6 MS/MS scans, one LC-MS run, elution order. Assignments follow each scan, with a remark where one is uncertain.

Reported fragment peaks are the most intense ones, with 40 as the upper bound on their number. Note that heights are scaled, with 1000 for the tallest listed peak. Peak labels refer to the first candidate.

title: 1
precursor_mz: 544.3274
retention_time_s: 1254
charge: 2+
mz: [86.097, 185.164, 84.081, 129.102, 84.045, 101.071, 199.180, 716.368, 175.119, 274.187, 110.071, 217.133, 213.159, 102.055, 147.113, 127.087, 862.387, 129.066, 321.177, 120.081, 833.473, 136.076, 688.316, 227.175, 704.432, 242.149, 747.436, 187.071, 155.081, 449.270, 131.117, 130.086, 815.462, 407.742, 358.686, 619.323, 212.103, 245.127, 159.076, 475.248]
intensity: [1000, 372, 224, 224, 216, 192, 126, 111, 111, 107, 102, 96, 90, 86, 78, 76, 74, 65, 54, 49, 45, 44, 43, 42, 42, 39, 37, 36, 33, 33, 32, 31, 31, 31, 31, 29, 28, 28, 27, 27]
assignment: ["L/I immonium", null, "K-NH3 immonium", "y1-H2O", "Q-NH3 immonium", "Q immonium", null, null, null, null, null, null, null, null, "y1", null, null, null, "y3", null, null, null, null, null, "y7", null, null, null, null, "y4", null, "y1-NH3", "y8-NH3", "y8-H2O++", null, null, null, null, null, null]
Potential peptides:
1. [Carbamyl]-VLQAALKSSK [less likely, 35%]
Measured neutral mass: 1086.640 Da

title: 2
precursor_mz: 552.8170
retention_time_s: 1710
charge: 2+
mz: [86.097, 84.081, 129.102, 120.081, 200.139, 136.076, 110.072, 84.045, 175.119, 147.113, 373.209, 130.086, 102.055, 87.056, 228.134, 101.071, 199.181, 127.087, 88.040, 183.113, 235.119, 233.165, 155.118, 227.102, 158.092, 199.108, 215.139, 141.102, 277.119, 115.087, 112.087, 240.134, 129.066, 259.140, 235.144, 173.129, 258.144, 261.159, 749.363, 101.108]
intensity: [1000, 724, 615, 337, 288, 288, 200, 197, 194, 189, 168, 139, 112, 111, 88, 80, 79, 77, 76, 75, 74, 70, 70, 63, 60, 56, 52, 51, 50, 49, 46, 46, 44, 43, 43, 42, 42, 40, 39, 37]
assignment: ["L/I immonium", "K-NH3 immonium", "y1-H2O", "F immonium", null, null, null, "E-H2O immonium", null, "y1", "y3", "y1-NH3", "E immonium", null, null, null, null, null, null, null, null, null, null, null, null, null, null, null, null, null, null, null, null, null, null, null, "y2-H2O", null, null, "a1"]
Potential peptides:
1. KLFEITPEK [about even, 40%]
Measured neutral mass: 1103.619 Da

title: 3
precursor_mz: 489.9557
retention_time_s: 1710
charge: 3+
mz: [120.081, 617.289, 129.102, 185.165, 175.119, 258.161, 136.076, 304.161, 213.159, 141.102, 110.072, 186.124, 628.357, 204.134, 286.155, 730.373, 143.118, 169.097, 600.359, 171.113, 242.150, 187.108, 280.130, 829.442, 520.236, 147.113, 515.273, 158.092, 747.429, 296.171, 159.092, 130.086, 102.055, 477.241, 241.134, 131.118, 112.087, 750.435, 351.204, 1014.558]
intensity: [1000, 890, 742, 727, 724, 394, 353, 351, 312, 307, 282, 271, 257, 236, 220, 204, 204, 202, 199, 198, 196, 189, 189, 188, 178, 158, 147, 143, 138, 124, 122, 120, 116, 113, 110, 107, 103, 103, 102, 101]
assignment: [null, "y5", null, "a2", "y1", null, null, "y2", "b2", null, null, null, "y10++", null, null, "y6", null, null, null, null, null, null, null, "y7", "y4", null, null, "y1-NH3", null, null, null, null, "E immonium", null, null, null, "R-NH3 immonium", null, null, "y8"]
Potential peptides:
1. VIIQK[Carbamidomethyl]VIPSEER [highly likely, 90%]
Mods: carbamidomethylation on K5 | Calculated mass: 1466.8457 Da | Precursor error: -0.3 ppm | Matched intensity: 40% | Measured neutral mass: 1466.845 Da

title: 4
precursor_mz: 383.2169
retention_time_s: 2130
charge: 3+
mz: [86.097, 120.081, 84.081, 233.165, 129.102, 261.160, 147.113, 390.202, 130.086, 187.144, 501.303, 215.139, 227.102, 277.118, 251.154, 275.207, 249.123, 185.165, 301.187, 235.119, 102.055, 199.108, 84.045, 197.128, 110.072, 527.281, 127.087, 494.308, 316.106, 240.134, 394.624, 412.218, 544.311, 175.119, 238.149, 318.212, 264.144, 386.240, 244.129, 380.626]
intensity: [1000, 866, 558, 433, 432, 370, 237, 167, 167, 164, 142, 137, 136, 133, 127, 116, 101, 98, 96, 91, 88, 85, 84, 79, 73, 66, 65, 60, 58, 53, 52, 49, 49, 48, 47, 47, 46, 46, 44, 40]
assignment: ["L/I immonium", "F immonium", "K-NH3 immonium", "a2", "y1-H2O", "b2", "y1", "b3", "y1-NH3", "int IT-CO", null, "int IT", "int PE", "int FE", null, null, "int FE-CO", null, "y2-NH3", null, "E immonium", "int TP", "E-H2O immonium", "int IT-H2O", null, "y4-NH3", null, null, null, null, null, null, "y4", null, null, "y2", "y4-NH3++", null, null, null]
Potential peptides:
1. LFEITPEK[Carbamyl]K [highly likely, 85%]
Mods: carbamylation on K8 | Calculated mass: 1146.6285 Da | Precursor error: +0.3 ppm | Matched intensity: 82% | Measured neutral mass: 1146.629 Da

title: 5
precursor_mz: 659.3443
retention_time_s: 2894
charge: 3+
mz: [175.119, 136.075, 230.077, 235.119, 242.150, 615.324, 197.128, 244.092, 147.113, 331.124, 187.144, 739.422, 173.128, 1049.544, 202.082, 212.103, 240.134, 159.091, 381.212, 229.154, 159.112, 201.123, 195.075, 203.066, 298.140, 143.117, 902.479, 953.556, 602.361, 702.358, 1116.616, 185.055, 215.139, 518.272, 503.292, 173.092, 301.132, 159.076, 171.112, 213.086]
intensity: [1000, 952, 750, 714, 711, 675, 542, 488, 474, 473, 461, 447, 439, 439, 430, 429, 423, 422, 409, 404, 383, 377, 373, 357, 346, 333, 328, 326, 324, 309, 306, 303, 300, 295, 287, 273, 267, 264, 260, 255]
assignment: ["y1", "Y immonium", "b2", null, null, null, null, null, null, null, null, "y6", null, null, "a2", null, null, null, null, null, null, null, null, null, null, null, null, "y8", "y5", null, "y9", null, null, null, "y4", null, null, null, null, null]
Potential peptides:
1. NDATLSGSLYTLHVSQIR picked at isotope +1 [highly likely, 90%]
Mods: none | Calculated mass: 1974.0171 Da | Matched intensity: 28% | Measured neutral mass: 1975.011 Da (M+1 peak)

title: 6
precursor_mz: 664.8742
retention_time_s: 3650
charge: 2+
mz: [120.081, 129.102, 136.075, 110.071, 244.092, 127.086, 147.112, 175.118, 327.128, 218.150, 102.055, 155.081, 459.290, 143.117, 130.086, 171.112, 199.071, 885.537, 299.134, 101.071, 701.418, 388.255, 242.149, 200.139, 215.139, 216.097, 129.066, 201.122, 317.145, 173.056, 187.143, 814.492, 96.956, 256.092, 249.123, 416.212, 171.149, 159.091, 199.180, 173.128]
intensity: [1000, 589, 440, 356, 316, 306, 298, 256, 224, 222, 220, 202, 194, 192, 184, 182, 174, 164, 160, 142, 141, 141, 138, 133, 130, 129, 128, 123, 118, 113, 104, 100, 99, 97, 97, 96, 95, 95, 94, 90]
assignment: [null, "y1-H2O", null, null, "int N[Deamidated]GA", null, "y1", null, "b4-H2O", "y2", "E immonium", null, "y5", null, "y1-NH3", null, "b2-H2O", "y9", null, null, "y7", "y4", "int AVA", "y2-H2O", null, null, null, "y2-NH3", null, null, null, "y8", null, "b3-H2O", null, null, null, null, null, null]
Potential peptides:
1. TN[Deamidated]GAVALLEAGLAK [more likely than not, 70%]
Measured neutral mass: 1327.734 Da

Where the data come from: Digested with trypsin. Peptide fragmentation: HCD.